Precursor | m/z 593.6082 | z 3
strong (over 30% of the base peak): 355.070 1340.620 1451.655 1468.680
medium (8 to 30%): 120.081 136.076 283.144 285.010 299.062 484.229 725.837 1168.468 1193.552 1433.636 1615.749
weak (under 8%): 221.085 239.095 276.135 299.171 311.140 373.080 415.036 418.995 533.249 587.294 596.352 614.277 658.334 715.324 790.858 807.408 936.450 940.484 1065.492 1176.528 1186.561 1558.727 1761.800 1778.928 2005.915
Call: YFQFQEEGK(+8)EGENR(+10)
P(correct): 0.99
Alternative assignments: n/a
Modified residues: a heavy SILAC label on K9 and a heavy SILAC label on R14
Formula: C65[13C]12H109N15[15N]6O27
Calculated monoisotopic mass: 1777.8026 Da
Mass error: +0.1 ppm
Cleavages seen: 9 of 13
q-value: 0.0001
Organism: Homo sapiens
Marked peaks: y2 +NR(+10) at 299.17, y5 +EGE at 614.28, y7 +GK(+8) at 807.41, y8 +E at 936.45, y9 +E at 1065.49, y9++ at 533.25, y10 +Q at 1193.55, y11 +F at 1340.62, y12 +Q at 1468.68, y13 +F at 1615.75, b2 +YF at 311.14, y10-NH3 at 1176.53, y12-NH3 at 1451.66, y12-H2O++ at 725.84, a2 at 283.14, int FQ at 276.14, immonium F at 120.08, immonium Y at 136.08

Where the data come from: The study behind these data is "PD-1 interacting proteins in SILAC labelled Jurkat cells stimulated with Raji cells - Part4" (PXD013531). This sample is of Homo sapiens origin. Jurkat-PD-1-OST cells mixed with SILAC heavy (Lys8/Arg10) Raji cells plus SEE, lysed in n-dodecyl-β-maltoside, Strep-Tactin affinity purification, trypsin digestion; Orbitrap Fusion Lumos HCD data-dependent acquisition. Sample details: strain: Jurkat T cells with heavy-labelled Raji B cells; material: PD-1-OST affinity-purified complexes from cell lysate; extract: Strep-Tactin affinity purification. The enzyme used for digestion was trypsin. MS/MS acquired on Orbitrap Fusion Lumos. Fragments with a clear isotope pattern were recalculated as singly charged ions.